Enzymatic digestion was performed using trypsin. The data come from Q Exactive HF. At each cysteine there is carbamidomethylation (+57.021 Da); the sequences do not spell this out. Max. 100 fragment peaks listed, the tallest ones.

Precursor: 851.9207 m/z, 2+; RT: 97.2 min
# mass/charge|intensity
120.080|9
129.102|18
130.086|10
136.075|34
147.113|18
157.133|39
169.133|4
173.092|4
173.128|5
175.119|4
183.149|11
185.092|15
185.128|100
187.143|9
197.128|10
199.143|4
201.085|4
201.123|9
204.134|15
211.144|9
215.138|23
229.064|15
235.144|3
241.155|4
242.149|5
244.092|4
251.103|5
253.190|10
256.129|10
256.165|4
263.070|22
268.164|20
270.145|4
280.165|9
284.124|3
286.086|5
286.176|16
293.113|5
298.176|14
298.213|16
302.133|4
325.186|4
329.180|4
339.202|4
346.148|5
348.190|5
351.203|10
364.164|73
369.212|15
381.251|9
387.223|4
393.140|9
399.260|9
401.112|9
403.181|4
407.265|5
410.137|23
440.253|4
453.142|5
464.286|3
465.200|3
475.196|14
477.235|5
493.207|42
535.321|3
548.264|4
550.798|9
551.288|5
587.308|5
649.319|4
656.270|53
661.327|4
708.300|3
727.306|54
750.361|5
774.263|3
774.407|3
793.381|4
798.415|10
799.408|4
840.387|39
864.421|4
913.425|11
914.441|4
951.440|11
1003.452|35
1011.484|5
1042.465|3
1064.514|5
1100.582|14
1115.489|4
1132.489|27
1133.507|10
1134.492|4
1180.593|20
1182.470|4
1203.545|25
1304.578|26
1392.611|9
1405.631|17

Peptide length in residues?
Residues: 15.

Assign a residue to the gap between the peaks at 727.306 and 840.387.
Measured gap 113.081 versus residue mass 113.084: a match to leucine or isoleucine (L/I).

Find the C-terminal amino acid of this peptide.
It is lysine (K).

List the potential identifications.
IALTTAEYLAYECGK
Estimated confidence: very strong, 99%

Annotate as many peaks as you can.
147.113 [y(1)] | 204.134 [y(2)] | 364.164 [y(3)] | 493.207 [y(4)] | 656.270 [y(5)] | 727.306 [y(6)] | 840.387 [y(7)] | 1003.452 [y(8)] | 1132.489 [y(9)] | 1304.578 [y(11)] | 1405.631 [y(12)] | 185.128 [b(2)] | 298.213 [b(3)] | 399.260 [b(4)] | 129.102 [y(1)-H2O] | 130.086 [y(1)-NH3] | 475.196 [y(4)-H2O] | 381.251 [b(4)-H2O] | 157.133 [a(2)] | 173.092 [internal-TA] | 187.143 [internal-LT-CO] | 197.128 [internal-LT-H2O] | 201.085 [internal-AE] | 215.138 [internal-LT] | 268.164 [internal-ALT-H2O] | 284.124 [internal-TAE-H2O] | 286.176 [internal-ALT] | 293.113 [internal-EY] | 302.133 [internal-TAE] | 348.190 [internal-YLA] | 387.223 [internal-ALTT] | 403.181 [internal-TTAE] | 453.142 [internal-YEC] | 465.200 [internal-TAEY] | 477.235 [internal-AEYL] | 136.075 [Imm-Y]

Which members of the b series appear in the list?
b2, b3 and b4.

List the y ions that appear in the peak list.
y1, y2, y3, y4, y5, y6, y7, y8, y9, y11 and y12.

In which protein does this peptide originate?
Vacuolar proton pump subunit B (LOC100814088, I1L655), residues 256 to 270; number of other genes with the same peptide: 3.